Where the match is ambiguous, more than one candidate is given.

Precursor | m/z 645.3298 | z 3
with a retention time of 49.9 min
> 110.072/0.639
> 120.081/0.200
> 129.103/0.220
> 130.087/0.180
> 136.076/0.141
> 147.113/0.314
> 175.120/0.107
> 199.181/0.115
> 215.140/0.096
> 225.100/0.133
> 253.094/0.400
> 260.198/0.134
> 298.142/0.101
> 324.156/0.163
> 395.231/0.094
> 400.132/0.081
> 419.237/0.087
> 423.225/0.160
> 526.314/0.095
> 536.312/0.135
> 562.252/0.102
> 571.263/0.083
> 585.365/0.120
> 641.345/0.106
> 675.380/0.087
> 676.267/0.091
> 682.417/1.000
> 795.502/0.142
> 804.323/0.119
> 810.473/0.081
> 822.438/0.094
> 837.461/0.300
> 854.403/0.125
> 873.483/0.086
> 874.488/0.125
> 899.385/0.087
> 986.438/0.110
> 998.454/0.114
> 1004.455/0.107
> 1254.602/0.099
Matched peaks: 175.120: y1, 526.314: y4, 641.345: y5, 837.461: y7, 419.237: y7²⁺, 854.403: y15²⁺, 899.385: b8, 998.454: b9, 562.252: b5-H2O, 199.181: a2, 110.072: immonium H
Call: LLDTDTSMVVPVDTHIR plus a sodium ion in place of a proton (+21.982 Da), site not determined
Reliability: 40%
Other contenders: n/a
Neutral mass: 1932.968 Da

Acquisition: Sample origin: Saccharomyces cerevisiae. Conditions of this sample: material: mitochondria; genotype: fmp40 deletion; method: Orbitrap Exploris 480, DDA positive mode. The protein sample was treated with trypsin for digestion. The peptide ions were fragmented by HCD.